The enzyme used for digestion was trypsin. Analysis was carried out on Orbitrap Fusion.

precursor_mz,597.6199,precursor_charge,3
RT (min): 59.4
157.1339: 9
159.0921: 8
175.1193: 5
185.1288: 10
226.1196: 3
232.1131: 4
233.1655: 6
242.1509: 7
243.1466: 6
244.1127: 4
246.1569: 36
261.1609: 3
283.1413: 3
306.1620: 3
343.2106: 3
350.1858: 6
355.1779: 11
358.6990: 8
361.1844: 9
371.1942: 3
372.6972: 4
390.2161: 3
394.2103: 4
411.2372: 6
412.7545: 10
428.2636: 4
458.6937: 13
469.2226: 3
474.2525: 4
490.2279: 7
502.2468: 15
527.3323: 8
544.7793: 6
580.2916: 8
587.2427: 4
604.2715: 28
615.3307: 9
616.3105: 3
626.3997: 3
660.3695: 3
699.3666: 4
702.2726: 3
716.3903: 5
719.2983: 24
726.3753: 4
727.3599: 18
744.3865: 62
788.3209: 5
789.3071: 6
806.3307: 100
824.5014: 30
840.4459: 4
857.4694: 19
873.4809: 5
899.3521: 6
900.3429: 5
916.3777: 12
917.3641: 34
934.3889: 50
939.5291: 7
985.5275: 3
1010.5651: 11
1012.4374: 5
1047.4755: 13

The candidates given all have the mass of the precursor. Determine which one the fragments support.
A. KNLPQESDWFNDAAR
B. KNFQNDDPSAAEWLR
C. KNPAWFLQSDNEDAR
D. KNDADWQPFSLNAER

Candidate C, KNPAWFLQSDNEDAR. b and y ions that find a matching peak: 3 for A, 4 for B, 15 for C and 2 for D.

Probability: 99%
Peak identities:
ion	m/z
y_1	175.1193
y_2	246.1569
y_3	361.1844
y_4	490.2279
y_5	604.2715
y_6	719.2983
y_7	806.3307
y_8	934.3889
y_9	1047.4755
b_2	243.1466
b_4	411.2372
b_6	744.3865
b_6++	372.6972
b_7	857.4694
b_8	985.5275
y_5-NH3	587.2427
y_6-NH3	702.2726
y_7-H2O	788.3209
y_7-NH3	789.3071
y_8-H2O	916.3777
y_8-NH3	917.3641
y_8-H2O++	458.6937
b_2-NH3	226.1196
b_4-NH3	394.2103
b_5-NH3	580.2916
b_6-H2O	726.3753
b_6-NH3	727.3599
b_7-NH3	840.4459
a_6	716.3903
internal FL-CO	233.1655
internal LQ	242.1509
internal FL	261.1609
internal NPA	283.1413
internal PAW	355.1779
internal NPAW	469.2226
internal PAWF	502.2468
internal PAWFL	615.3307
imm. W	159.0921
Likely interfering peptide: ALADPTVALPAR (2+), giving b_2 185.1288, y_3 343.2106, b_4 371.1942, y_5 527.3323, y_6 626.3997, y_8 824.5014, y_9 939.5291, y_10 1010.5651